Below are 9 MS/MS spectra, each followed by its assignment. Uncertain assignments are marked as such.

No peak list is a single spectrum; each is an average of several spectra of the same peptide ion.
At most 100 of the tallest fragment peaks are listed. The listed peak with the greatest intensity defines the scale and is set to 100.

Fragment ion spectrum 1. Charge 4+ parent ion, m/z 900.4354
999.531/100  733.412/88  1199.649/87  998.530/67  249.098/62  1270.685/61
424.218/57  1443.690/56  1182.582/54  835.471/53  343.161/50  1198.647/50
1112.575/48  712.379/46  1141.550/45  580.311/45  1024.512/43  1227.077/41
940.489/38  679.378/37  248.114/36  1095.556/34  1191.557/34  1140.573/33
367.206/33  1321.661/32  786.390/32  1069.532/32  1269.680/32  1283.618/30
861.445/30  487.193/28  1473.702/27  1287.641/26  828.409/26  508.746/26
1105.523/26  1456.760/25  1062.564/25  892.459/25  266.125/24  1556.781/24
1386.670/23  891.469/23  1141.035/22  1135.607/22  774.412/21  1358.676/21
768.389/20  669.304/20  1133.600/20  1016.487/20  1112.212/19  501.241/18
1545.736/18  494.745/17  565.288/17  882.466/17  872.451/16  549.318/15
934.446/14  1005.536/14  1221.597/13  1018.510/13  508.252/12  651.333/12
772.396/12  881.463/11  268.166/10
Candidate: QHPDKAQEVLATANEVADHADAFAELDYNIFR (99%)
Source protein: Fatty acid metabolism regulator protein (fadR, P0A8V6)
Location: 119-150
Ions assigned:
y4: 549.32
y5: 712.38
y7: 940.49
y8: 1069.53
y9: 1140.57
y10: 1287.64
y11: 1358.68
y12: 1473.70
y19²⁺: 1105.52
y20²⁺: 1141.04
y21²⁺: 1191.56
y22²⁺: 1227.08
y23²⁺: 1283.62
b2: 266.13
b8: 934.45
b26²⁺: 1386.67
b2-H2O: 248.11
b2-NH3: 249.10
b9-NH3: 1016.49
b9-H2O²⁺: 508.25
b9-NH3²⁺: 508.75
b10-NH3²⁺: 565.29
b12-NH3²⁺: 651.33
int NEV: 343.16
y20²⁺ 13C: 1141.55

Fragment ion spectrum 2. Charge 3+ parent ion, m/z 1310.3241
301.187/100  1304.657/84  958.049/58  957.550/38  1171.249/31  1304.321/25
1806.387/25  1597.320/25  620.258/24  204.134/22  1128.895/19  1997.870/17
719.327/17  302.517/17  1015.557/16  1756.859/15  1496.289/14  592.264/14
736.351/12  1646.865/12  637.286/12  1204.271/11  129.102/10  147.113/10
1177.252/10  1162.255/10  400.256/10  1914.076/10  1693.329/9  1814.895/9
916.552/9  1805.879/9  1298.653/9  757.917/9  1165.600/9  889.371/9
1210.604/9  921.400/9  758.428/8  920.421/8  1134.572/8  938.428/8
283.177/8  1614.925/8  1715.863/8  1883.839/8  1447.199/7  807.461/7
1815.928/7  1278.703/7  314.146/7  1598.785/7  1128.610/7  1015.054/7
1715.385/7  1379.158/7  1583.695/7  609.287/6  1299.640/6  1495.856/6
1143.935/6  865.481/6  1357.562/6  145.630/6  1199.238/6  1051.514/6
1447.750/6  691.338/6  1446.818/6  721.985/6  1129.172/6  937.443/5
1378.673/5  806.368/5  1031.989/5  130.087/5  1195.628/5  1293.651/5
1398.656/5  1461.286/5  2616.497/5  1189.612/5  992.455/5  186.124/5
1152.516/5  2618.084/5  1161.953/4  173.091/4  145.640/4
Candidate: QGQWHVSDASNYLLN[Deamidated]ADDPAHIALRPSATSLAQVPGK (65%); QGQWHVSDASN[Deamidated]YLLNADDPAHIALRPSATSLAQVPGK (20%)
Positional isomers that this scan does not fully resolve.
Source protein: D-alanine--D-alanine ligase A (ddlA, P0A6J8)
Location: 46-82
Ions assigned for the first candidate:
y1: 147.11
y2: 204.13
y3: 301.19
y4: 400.26
y15: 1495.86
y19: 1914.08
y19²⁺: 957.55
y20²⁺: 1015.05
y23²⁺: 1165.60
y25²⁺: 1278.70
y29²⁺: 1496.29
y31²⁺: 1597.32
y32²⁺: 1646.87
y33²⁺: 1715.39
b3: 314.15
b5: 637.29
b6: 736.35
b8: 938.43
b34²⁺: 1814.90
y1-H2O: 129.10
y1-NH3: 130.09
y2-H2O: 186.12
y3-H2O: 283.18
b5-NH3: 620.26
b6-NH3: 719.33
b7-NH3: 806.37
b8-NH3: 921.40
b17-NH3: 1883.84
b18-H2O: 1997.87
b21-NH3²⁺: 1152.52
b25-H2O²⁺: 1378.67
b25-NH3²⁺: 1379.16
b33-NH3²⁺: 1756.86
b34-H2O²⁺: 1805.88
b34-NH3²⁺: 1806.39
a5: 609.29
parent-H2O³⁺: 1304.32
parent-NH3³⁺: 1304.66
int AT: 173.09
y19²⁺ 13C: 958.05
y20²⁺ 13C: 1015.56
y33²⁺ 13C: 1715.86

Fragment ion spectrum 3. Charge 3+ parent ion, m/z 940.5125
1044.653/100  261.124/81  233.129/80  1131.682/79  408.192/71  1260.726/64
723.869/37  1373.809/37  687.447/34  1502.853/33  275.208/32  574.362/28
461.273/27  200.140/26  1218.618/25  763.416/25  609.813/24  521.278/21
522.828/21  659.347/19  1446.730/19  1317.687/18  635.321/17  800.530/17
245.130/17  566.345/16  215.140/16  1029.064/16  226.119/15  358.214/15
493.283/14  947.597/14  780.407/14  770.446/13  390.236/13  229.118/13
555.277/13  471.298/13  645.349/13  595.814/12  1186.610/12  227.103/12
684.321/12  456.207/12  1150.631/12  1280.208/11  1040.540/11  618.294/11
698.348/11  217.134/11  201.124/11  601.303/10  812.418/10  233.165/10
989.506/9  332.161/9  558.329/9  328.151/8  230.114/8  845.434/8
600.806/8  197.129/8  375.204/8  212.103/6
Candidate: PYFINKPETGAVELESPFILLADKK (99%)
Source protein: Chaperonin GroEL (groEL, P0A6F5)
Location: 202-226
Ions assigned:
y2: 275.21
y3: 390.24
y4: 461.27
y5: 574.36
y6: 687.45
y7: 800.53
y8: 947.60
y9: 1044.65
y9²⁺: 522.83
y10: 1131.68
y10²⁺: 566.35
y11: 1260.73
y12: 1373.81
y13: 1502.85
y19²⁺: 1029.06
y23²⁺: 1280.21
b2: 261.12
b3: 408.19
b4: 521.28
b5: 635.32
b6: 763.42
b8: 989.51
b11: 1218.62
b11²⁺: 609.81
b12: 1317.69
b12²⁺: 659.35
b13: 1446.73
b13²⁺: 723.87
b14²⁺: 780.41
b5-NH3: 618.29
b11-H2O²⁺: 600.81
b11-NH3²⁺: 601.30
a2: 233.13
a4: 493.28
int VE-CO: 201.12
int TGA-H2O: 212.10
int PF-CO: 217.13
int PE: 227.10
int VE: 229.12
int TGA: 230.11
int PF: 245.13
int PET: 328.15
int SPF: 332.16
int PFI: 358.21
int FIN: 375.20
int PETGA: 456.21
int PFIL: 471.30
int PETGAV: 555.28

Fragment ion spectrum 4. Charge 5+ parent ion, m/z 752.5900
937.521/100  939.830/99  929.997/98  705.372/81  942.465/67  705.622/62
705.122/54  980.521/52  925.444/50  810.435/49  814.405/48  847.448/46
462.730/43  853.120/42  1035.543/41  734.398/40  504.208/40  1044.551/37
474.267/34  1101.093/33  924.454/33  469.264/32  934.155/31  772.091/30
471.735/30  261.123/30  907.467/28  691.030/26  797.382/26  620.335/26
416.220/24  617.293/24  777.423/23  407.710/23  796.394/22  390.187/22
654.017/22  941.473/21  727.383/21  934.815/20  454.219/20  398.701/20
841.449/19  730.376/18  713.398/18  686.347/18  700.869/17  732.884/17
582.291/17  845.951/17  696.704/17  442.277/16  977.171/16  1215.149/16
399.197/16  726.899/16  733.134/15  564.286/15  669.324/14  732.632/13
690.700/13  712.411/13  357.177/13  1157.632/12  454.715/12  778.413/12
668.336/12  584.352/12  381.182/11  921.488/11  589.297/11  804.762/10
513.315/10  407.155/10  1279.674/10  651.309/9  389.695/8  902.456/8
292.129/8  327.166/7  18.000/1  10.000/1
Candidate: QSKPASSQQPYQDLLQTPAHTTAQSKPQQAAPVAR (99%)
Source protein: Cell division protein FtsN (ftsN, P29131)
Location: 197-231
Ions assigned:
y4: 442.28
y5: 513.32
y6: 584.35
y7: 712.41
y9: 937.52
y9²⁺: 469.26
y14²⁺: 726.90
y15²⁺: 777.42
y16²⁺: 845.95
y18²⁺: 930.00
y18³⁺: 620.34
y19²⁺: 980.52
y19³⁺: 654.02
y20²⁺: 1044.55
y20³⁺: 696.70
y21²⁺: 1101.09
y21³⁺: 734.40
y22²⁺: 1157.63
y22³⁺: 772.09
y23²⁺: 1215.15
y23³⁺: 810.44
y24³⁺: 853.12
y25³⁺: 907.47
y26³⁺: 939.83
b7: 686.35
b8: 814.41
b8²⁺: 407.71
b9: 942.47
b9²⁺: 471.74
b26³⁺: 941.47
y18-NH3²⁺: 921.49
y20-H2O²⁺: 1035.54
b3-NH3: 327.17
b6-NH3: 582.29
b7-H2O: 668.34
b7-NH3: 669.32
b8-H2O: 796.39
b8-NH3: 797.38
b8-H2O²⁺: 398.70
b8-NH3²⁺: 399.20
b9-H2O: 924.45
b9-NH3: 925.44
b9-H2O²⁺: 462.73
int PY: 261.12
int YQ: 292.13
int QDL: 357.18
int YQD: 407.16
int PYQD: 504.21
int PYQDL: 617.29
int PYQDLL: 730.38

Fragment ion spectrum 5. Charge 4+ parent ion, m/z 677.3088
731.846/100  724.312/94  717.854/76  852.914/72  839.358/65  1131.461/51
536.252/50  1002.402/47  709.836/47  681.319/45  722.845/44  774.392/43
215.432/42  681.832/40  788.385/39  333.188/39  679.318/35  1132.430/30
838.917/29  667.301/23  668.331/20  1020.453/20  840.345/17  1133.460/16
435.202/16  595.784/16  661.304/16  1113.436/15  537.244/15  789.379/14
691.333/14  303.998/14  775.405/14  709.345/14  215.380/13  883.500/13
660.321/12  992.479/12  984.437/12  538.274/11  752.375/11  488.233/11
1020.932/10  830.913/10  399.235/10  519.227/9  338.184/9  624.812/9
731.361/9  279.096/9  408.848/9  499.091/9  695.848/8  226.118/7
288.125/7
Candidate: RELYEVERDGNTIEYDGMTMER (99%)
Source protein: Uncharacterized lipoprotein YedD (yedD, P31063)
Location: 94-115
Ions assigned:
y3: 435.20
y4: 536.25
y5: 667.30
y6: 724.31
y7: 839.36
y8: 1002.40
y9: 1131.46
b3: 399.24
b5: 691.33
b8²⁺: 538.27
b9²⁺: 595.78
b11²⁺: 681.32
b12²⁺: 731.85
b12³⁺: 488.23
b13²⁺: 788.39
b14²⁺: 852.91
b17²⁺: 1020.45
y4-NH3: 519.23
y9-H2O: 1113.44
b12-H2O²⁺: 722.85
int YD: 279.10
b11²⁺ 13C: 681.83

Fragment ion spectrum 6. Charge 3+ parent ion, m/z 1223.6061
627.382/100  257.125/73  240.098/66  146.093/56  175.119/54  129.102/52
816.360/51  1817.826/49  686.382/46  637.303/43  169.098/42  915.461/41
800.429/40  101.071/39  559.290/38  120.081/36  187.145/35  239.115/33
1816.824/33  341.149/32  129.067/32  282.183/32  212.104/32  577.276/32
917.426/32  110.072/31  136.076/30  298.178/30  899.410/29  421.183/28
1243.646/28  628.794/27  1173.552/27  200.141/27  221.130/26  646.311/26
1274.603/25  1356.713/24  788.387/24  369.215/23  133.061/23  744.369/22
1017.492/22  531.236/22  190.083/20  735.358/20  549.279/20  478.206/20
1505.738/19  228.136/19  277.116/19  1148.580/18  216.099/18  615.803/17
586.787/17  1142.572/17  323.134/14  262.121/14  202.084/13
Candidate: QQPGHEGVTQQTLTLTFN[Deamidated]SSGVLTN[Deamidated]IDNKPALSGN (85%)
Source protein: Outer membrane protein assembly factor BamE (bamE, P0A937)
Location: 79-113
Ions assigned:
y1: 133.06
y2: 190.08
y3: 277.12
y7: 686.38
y8: 800.43
y9: 915.46
b2: 257.13
b12²⁺: 646.31
b14: 1505.74
y20-NH3²⁺: 1017.49
b2-H2O: 239.12
b2-NH3: 240.10
b5-NH3: 531.24
b8-NH3: 816.36
b9-NH3: 917.43
b11-H2O²⁺: 586.79
b12-H2O²⁺: 637.30
b14-H2O²⁺: 744.37
a1: 101.07
int PA: 169.10
int PAL: 282.18
int PALS: 369.22
int PGHE: 421.18
int PGHEG: 478.21
int PGHEGV: 577.28
imm(H): 110.07
imm(F): 120.08

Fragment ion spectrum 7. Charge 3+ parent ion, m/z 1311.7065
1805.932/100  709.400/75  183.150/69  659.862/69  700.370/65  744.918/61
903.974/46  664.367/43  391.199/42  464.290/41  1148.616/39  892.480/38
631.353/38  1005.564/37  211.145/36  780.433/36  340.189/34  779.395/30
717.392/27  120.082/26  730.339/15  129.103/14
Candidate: QVYLNVGNFLLGVAALGLDAVPIEGFDAAILDAEFGLK (60%)
Ions assigned:
y4: 464.29
y6: 664.37
y7: 779.40
y8: 892.48
y9: 1005.56
y17: 1805.93
b3: 391.20
b6: 717.39
b10: 1148.62
y1-H2O: 129.10
b6-NH3: 700.37
int PI-CO: 183.15
int PI: 211.15
int PIE: 340.19
imm(F): 120.08

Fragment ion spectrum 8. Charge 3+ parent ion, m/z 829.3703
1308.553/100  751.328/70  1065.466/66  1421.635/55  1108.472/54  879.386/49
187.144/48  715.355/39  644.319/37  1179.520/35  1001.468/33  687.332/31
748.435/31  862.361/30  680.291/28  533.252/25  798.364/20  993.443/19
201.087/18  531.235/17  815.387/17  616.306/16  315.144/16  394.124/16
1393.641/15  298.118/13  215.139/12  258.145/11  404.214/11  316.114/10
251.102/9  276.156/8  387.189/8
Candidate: REMNIADYDAELWQAM[Oxidation]EQEK (99%)
Source protein: Serine hydroxymethyltransferase (glyA, P0A825)
Location: 4-23
Ions assigned:
y2: 276.16
y3: 404.21
y4: 533.25
y5: 680.29
y6: 751.33
y7: 879.39
y8: 1065.47
b4: 531.24
b5: 644.32
b6: 715.36
b8: 993.44
b9: 1108.47
b11: 1308.55
b12: 1421.64
y2-H2O: 258.15
y3-NH3: 387.19
y6-CH4SO: 687.33
y7-CH4SO: 815.39
y7-NH3: 862.36
y8-CH4SO: 1001.47
a12: 1393.64
int AE: 201.09
int WQ: 315.14
int DAE: 316.11
int DYD: 394.12

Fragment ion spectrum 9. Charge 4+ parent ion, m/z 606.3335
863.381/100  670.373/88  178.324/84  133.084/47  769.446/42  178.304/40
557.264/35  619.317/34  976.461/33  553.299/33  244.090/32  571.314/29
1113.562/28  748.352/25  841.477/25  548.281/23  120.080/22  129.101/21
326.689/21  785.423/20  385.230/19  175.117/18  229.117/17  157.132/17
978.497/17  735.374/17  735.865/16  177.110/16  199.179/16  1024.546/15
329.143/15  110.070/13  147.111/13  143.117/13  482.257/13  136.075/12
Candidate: RAEITVVAINELADAAGM[Oxidation]AHLLK (90%)
Source protein: D-erythrose-4-phosphate dehydrogenase (epd, P0A9B6)
Location: 27-49
Ions assigned:
y1: 147.11
y7: 785.42
y11: 1113.56
y14²⁺: 735.37
b5: 571.31
b6: 670.37
b7: 769.45
b7²⁺: 385.23
y1-H2O: 129.10
y11-H2O²⁺: 548.28
b5-H2O: 553.30
b6-H2O²⁺: 326.69
int ADAA: 329.14
imm(H): 110.07
y14²⁺ 13C: 735.87

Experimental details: Biological source: Escherichia coli. Fragmentation: HCD.